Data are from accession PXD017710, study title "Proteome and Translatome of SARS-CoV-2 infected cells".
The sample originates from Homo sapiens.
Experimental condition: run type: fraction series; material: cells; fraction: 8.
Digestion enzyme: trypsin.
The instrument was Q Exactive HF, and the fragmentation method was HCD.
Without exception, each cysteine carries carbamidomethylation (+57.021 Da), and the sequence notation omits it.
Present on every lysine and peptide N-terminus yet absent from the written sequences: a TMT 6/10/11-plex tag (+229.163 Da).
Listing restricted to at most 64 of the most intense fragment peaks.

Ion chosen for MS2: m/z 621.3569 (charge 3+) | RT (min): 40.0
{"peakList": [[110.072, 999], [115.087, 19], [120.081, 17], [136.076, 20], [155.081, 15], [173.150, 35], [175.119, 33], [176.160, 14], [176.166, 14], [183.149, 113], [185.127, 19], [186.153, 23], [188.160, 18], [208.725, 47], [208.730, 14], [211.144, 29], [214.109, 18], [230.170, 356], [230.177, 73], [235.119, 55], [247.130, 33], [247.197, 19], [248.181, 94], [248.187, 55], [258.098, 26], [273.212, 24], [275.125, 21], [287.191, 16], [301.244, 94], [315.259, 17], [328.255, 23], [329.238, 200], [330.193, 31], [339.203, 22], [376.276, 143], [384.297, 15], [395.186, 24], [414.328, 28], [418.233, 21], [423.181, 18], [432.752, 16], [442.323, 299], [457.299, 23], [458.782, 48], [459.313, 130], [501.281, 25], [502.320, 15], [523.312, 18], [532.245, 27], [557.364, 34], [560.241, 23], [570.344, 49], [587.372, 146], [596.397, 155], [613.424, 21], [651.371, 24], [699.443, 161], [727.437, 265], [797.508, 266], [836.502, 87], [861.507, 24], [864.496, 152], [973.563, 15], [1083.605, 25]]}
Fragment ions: 376.276 y1; 523.312 y2; 651.371 y3; 861.507 y5; 329.238 b1; 442.323 b2; 596.397 b4; 727.437 b5; 864.496 b6; 432.752 b6^2; 501.281 b7^2; 459.313 y2-CH4SO; 587.372 y3-CH4SO; 797.508 y5-CH4SO; 301.244 a1; 414.328 a2; 699.443 a5; 836.502 a6; 155.081 PG internal; 183.149 LP-CO internal; 211.144 LP internal; 235.119 HP internal; 247.130 HH-CO internal; 275.125 HH internal; 339.203 PIQ internal; 423.181 PGMH internal; 560.241 PGMHH internal; 110.072 immonium H; 230.170 cleaved tag
Putative peptide: VLPGMHHPIQM[Oxidation]K
Match confidence: 99%
Formula: C78[13C]8H142N20[15N]2O19S2
Theoretical neutral mass: 1861.0472 Da
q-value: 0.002
Protein match: CUGBP Elav-like family member 1 (CELF1, Q92879)
Stretches of unproven order: P3-G4, P8-I9